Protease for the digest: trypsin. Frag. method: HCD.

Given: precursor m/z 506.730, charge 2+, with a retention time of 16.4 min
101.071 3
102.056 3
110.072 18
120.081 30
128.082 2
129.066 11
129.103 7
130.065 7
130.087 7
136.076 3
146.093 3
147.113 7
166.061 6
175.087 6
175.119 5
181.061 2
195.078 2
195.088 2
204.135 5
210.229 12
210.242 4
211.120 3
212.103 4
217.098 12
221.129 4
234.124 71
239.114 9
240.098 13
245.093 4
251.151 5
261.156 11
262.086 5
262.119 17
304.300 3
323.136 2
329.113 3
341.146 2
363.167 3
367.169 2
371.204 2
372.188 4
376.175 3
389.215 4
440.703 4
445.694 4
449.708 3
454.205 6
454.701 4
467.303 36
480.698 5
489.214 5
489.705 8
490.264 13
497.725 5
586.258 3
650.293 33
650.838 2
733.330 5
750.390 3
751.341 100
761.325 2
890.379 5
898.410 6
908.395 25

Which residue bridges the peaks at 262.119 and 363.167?
Gap: 101.048 | Match: threonine (T) | Residue mass: 101.048

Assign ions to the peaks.
101.071 = Imm-Q; 120.081 = Imm-F; 129.103 = y1-18; 130.087 = y1-17; 147.113 = y1; 204.135 = y2; 234.124 = a2; 245.093 = b2-17; 261.156 = y3; 262.086 = internal TC[+57.0215]; 262.119 = b2; 363.167 = b3; 367.169 = y7-18(2+); 371.204 = y4-18; 372.188 = y4-17; 376.175 = y7(2+); 389.215 = y4; 440.703 = y8-18(2+); 449.708 = y8(2+); 490.264 = y5; 497.725 = precursor-18(2+); 650.293 = y6; 733.330 = y7-18; 751.341 = y7; 898.410 = y8

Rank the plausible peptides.
NFTC[+57.0215]TQGGK [99%]

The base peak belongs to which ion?
The ion at m/z 751.341 is y7, corresponding to the last 7 residues (TCTQGGK), charge 1+.

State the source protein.
Zinc finger protein 749 (ZNF749, O43361), residues 151 to 159.

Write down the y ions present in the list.
y1, y2, y3, y4, y5, y6, y7 and y8.